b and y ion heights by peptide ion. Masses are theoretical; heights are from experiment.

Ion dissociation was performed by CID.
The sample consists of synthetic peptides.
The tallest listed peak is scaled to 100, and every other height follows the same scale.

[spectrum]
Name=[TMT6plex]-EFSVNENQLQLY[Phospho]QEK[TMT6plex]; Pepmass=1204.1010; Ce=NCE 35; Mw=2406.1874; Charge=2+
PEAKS
359.213=18 b(1) | 376.276=41 y(1) | 505.318=27 y(2) | 506.281=41 b(2) | 593.313=49 b(3)
615.820=7 y(7)^2 | 633.377=38 y(3) | 692.382=54 b(4) | 801.392=2 y(10)^2 | 806.425=63 b(5)
858.414=12 y(11)^2 | 876.407=81 y(4) | 907.948=12 y(12)^2 | 935.467=88 b(6) | 989.491=81 y(5)
1024.998=4 y(14)^2 | 1049.510=61 b(7) | 1117.549=19 y(6) | 1177.569=100 b(8) | 1230.633=65 y(7)
1290.653=82 b(9) | 1358.692=5 y(8) | 1418.711=73 b(10) | 1472.735=62 y(9) | 1531.795=55 b(11)
1601.777=14 y(10) | 1715.820=58 y(11) | 1774.825=22 b(12) | 1814.889=17 y(12) | 1901.921=21 y(13)
1902.884=22 b(13)

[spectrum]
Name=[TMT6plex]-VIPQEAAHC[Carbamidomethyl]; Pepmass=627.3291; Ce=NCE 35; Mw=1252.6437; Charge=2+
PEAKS
179.048=1 y(1) | 316.107=24 y(2) | 329.239=10 b(1) | 387.145=6 y(3) | 442.323=34 b(2)
458.182=9 y(4) | 538.309=57 b(8)^2 | 587.224=4 y(5) | 667.434=6 b(4) | 796.477=16 b(5)
812.336=18 y(7) | 867.514=24 b(6) | 925.420=6 y(8) | 938.551=100 b(7) | 1075.610=3 b(8)

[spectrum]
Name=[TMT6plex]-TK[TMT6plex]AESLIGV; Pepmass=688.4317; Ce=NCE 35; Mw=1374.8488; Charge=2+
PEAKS
444.781=11 b(4)^2 | 488.308=23 y(5) | 544.839=69 b(6)^2 | 601.381=100 b(7)^2 | 629.892=38 b(8)^2
888.555=2 b(4) | 975.588=2 b(5) | 1045.646=2 y(8) | 1088.672=4 b(6)

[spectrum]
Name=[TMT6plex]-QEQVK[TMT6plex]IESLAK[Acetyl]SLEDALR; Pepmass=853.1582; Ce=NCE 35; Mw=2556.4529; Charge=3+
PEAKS
288.203=1 y(2) | 358.229=8 b(1) | 359.240=31 y(3) | 474.267=13 y(4) | 487.271=13 b(2)
522.788=7 y(9)^2 | 536.332=32 b(5)^2 | 579.330=13 y(10)^2 | 592.874=26 b(6)^2 | 603.310=7 y(5)
615.330=14 b(3) | 657.395=66 b(7)^2 | 687.367=6 y(12)^2 | 700.911=46 b(8)^2 | 714.398=13 b(4)
716.394=13 y(6) | 743.909=18 y(13)^2 | 757.453=43 b(9)^2 | 792.972=47 b(10)^2 | 803.426=30 y(7)
878.024=52 b(11)^2 | 921.540=22 b(12)^2 | 922.538=19 y(14)^2 | 972.072=10 y(15)^2 | 973.531=23 y(8)
978.083=4 b(13)^2 | 1036.102=21 y(16)^2 | 1042.604=24 b(14)^2 | 1044.568=31 y(9) | 1071.656=4 b(5)
1100.623=100 y(17)^2 | 1135.636=19 b(16)^2 | 1157.652=15 y(10) | 1184.740=5 b(6) | 1192.178=17 b(17)^2
1244.684=25 y(11) | 1313.783=4 b(7) | 1373.727=13 y(12) | 1400.815=1 b(8) | 1486.811=8 y(13)
1513.899=2 b(9) | 1584.936=4 b(10) | 1844.069=1 y(14)

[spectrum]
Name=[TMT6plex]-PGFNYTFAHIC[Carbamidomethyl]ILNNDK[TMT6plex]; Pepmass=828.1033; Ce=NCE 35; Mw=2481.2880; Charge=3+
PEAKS
376.276=35 y(1) | 384.244=1 b(2) | 416.740=3 y(5)^2 | 473.282=2 y(6)^2 | 491.303=9 y(2)
531.313=4 b(3) | 605.346=21 y(3) | 609.839=6 y(8)^2 | 632.819=81 b(9)^2 | 645.356=5 b(4)
678.369=12 y(9)^2 | 689.361=74 b(10)^2 | 713.887=4 y(10)^2 | 719.389=54 y(4) | 769.377=100 b(11)^2
787.422=4 y(11)^2 | 808.419=6 b(5) | 832.473=34 y(5) | 837.945=1 y(12)^2 | 882.461=48 b(13)^2
909.467=12 b(6) | 919.477=2 y(13)^2 | 939.482=34 b(14)^2 | 945.557=25 y(6) | 976.499=3 y(14)^2
996.504=17 b(15)^2 | 1054.017=46 b(16)^2 | 1056.535=19 b(7) | 1078.543=2 y(16)^2 | 1105.587=79 y(7)
1127.572=100 b(8) | 1218.671=23 y(8) | 1264.631=13 b(9) | 1355.730=3 y(9) | 1377.715=4 b(10)
1426.767=2 y(10)

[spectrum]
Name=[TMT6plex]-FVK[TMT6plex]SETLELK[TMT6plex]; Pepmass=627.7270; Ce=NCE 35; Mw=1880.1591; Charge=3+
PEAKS
376.276=31 y(1) | 377.239=17 b(1) | 417.286=17 b(3)^2 | 460.802=17 b(4)^2 | 476.307=10 b(2)
489.360=48 y(2) | 525.323=83 b(5)^2 | 575.847=57 b(6)^2 | 632.389=10 b(7)^2 | 696.911=100 b(8)^2
703.437=24 y(8)^2 | 731.486=24 y(4) | 753.453=64 b(9)^2 | 832.534=38 y(5) | 833.565=17 b(3)
961.577=5 y(6) | 1048.609=10 y(7) | 1049.640=7 b(5) | 1392.814=5 b(8)

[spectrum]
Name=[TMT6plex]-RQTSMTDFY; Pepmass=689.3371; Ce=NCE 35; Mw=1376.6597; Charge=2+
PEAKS
329.150=1 y(2) | 417.229=1 b(5)^2 | 467.753=2 b(6)^2 | 525.266=100 b(7)^2 | 598.800=13 b(8)^2
833.450=1 b(5) | 1049.525=3 b(7)

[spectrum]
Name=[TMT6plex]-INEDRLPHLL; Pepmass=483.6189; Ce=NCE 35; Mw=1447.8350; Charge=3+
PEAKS
245.186=8 y(2) | 374.745=8 y(6)^2 | 429.238=7 b(5)^2 | 432.259=22 y(7)^2 | 485.780=2 b(6)^2
534.306=10 b(7)^2 | 586.340=12 b(3) | 602.835=100 b(8)^2 | 659.377=5 b(9)^2 | 701.367=5 b(4)

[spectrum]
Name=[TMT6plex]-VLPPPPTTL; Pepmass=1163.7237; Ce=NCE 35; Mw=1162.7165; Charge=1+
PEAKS
431.250=1 y(4) | 442.323=5 b(2) | 528.303=23 y(5) | 539.375=4 b(3) | 625.356=20 y(6)
722.408=100 y(7) | 835.492=10 y(8) | 931.581=3 b(7) | 1032.629=8 b(8)

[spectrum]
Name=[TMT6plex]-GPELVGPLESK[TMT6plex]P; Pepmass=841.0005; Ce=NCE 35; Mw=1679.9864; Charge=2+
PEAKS
287.192=3 b(1) | 473.328=4 y(2) | 513.287=22 b(3) | 560.361=12 y(3) | 626.371=29 b(4)
689.403=5 y(4) | 697.908=8 y(11)^2 | 725.440=30 b(5) | 782.461=16 b(6) | 783.469=100 b(11)^2
802.487=2 y(5) | 899.540=12 y(6) | 956.561=38 y(7) | 992.598=4 b(8) | 1055.630=12 y(8)
1121.640=14 b(9) | 1168.714=8 y(9) | 1208.672=4 b(10) | 1394.809=3 y(11)

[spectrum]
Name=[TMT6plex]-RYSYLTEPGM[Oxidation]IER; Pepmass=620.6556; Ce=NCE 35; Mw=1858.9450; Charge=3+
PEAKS
359.681=14 y(6)^2 | 456.761=7 b(5)^2 | 507.285=7 b(6)^2 | 571.806=100 b(7)^2 | 718.355=36 y(6)
722.361=7 b(10)^2 | 843.424=21 b(12)^2 | 1142.604=7 b(7)